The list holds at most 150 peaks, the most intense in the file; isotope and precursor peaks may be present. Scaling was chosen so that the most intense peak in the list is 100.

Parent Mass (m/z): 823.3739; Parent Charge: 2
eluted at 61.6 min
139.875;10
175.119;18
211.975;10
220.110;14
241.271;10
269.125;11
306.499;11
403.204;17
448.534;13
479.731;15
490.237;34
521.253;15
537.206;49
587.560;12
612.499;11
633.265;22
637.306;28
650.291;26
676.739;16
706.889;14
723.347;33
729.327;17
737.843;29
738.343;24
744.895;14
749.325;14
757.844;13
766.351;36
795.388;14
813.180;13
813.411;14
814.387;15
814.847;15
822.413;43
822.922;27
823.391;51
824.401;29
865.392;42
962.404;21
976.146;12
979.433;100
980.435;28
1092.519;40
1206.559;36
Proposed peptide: GGGPGNNINNNFSNNR [very strong, 99%]
Formula: C65H100N26O25
Matched intensity: 55%
Backbone bonds with an ion: 11 of 15
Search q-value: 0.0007
Observed mass: 1644.733 Da
Order not shown by the fragments: G5-N6
Peaks accounted for:
175.119,y(1)
403.204,y(3)
490.237,y(4)
637.306,y(5)
865.392,y(7)
979.433,y(8)
1092.519,y(9)
1206.559,y(10)
737.843,y(13) 2+
766.351,y(14) 2+
269.125,b(4)
962.404,y(8)-NH3
729.327,y(13)-NH3 2+
757.844,y(14)-NH3 2+
537.206,b(7)-NH3
650.291,b(8)-NH3
738.343,y(13) 2+ 13C
980.435,y(8) 13C

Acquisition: Species of origin: Drosophila melanogaster. Sample details: strain: S2R+; material: cells; genotype: control knockdown (lacZ dsRNA). The digesting enzyme was trypsin. Spectra were acquired by HCD fragmentation; the instrument was Q Exactive Plus.